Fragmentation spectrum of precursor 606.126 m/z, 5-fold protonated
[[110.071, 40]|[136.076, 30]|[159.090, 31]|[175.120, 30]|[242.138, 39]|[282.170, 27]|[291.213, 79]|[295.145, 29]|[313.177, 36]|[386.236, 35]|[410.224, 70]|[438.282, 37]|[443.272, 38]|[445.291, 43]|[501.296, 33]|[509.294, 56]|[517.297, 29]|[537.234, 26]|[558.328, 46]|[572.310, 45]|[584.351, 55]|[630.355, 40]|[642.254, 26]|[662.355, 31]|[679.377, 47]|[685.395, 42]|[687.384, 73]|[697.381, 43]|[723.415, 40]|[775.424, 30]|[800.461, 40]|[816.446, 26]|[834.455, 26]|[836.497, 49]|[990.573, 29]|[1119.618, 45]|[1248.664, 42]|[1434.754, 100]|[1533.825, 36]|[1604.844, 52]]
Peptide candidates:
1. [+144.1021]-HQVTSPGGTTAAGLAVWEEHLRPLAQR [highly likely]
Formula: C130[13C]3H212N41[15N]O39; Monoisotopic mass: 3025.5968 Da; Explained intensity: 48%; Backbone bonds with an ion: 11 of 26; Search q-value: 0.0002; Protein's organism: Acidithiobacillus ferrooxidans; Precursor neutral mass: 3025.594 Da; Stretches of unproven order: T4-S5, P6-L14, E19-R22, P23-Q26
Explained peaks: imm(H) at 110.071, imm(W) at 159.090, y1 at 175.120, b1 at 282.170, b2 at 410.224, RPLA internal at 438.282, b3 at 509.294, y5 at 584.351, b5-H2O at 679.377, b5 at 697.381, y6-NH3 at 723.415, y7-NH3 at 836.497, y9 at 1119.618, y10 at 1248.664, y11 at 1434.754, y12 at 1533.825, y13 at 1604.844

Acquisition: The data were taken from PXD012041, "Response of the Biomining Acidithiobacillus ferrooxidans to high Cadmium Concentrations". The sample analysed here came from Acidithiobacillus ferrooxidans ATCC 53993. The sample: strain: ATCC 53993; material: cells; itraq mix: control (114), adapted to 100 mM CdSO4 (115), 60 min shock in 75 mM CdSO4 (116). The digest was prepared with trypsin. Instrument: TripleTOF 5600.